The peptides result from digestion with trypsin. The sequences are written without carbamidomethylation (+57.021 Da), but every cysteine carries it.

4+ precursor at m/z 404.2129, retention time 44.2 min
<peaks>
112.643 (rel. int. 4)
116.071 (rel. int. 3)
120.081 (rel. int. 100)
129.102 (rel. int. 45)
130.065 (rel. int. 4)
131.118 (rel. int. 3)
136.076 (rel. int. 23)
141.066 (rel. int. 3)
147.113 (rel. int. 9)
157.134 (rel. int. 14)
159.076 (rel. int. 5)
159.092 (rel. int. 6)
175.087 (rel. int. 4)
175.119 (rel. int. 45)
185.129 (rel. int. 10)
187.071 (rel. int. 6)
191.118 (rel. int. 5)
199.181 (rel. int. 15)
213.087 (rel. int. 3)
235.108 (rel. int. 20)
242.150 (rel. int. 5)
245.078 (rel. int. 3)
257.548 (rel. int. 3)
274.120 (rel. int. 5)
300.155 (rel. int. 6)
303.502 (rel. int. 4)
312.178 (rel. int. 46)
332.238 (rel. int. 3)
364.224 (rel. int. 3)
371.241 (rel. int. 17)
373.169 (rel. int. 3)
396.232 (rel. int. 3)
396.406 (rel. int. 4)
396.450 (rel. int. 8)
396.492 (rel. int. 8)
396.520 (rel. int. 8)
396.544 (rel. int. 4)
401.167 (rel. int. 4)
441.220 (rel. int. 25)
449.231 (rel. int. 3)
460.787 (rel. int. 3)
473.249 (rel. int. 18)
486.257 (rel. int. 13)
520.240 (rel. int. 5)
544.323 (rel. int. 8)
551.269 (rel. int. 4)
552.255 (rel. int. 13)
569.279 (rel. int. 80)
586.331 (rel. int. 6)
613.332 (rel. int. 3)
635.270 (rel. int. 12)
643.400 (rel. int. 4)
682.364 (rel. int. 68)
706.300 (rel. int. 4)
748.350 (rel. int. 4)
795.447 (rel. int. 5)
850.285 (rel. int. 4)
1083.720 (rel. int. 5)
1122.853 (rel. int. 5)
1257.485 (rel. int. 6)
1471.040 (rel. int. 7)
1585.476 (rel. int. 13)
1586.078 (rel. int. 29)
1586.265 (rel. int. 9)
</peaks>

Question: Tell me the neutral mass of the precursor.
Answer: (m/z − 1.00728) × 4 = 1612.822 Da.

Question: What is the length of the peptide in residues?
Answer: Residue count: 13.

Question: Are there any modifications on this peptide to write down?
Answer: Nope.

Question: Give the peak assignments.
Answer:
| m/z | ion |
|---|---|
| 175.119 | y1 +R |
| 312.178 | y2 +H |
| 441.220 | y3 +E |
| 569.279 | y4 +Q |
| 682.364 | y5 +L |
| 795.447 | y6 +L |
| 486.257 | b4 |
| 748.350 | b6 +FD |
| 551.269 | y4-H2O |
| 552.255 | y4-NH3 |
| 157.134 | internal AL-CO |
| 159.076 | internal DA-CO |
| 185.129 | internal AL |
| 187.071 | internal DA |
| 242.150 | internal LQ |
| 245.078 | internal ED |
| 300.155 | internal DAL |
| 373.169 | internal KED |
| 520.240 | internal KEDF |
| 120.081 | imm F |

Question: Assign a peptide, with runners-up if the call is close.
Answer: IKEDFDALLQEHR
ID confidence: 99%
Runners-up: -

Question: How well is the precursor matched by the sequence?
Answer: A theoretical m/z of 404.2125 puts the error at +1.0 ppm.

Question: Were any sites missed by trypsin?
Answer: 1, located after K2.

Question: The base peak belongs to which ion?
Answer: The annotation at m/z 120.081 is imm F, which stands for the immonium ion of phenylalanine.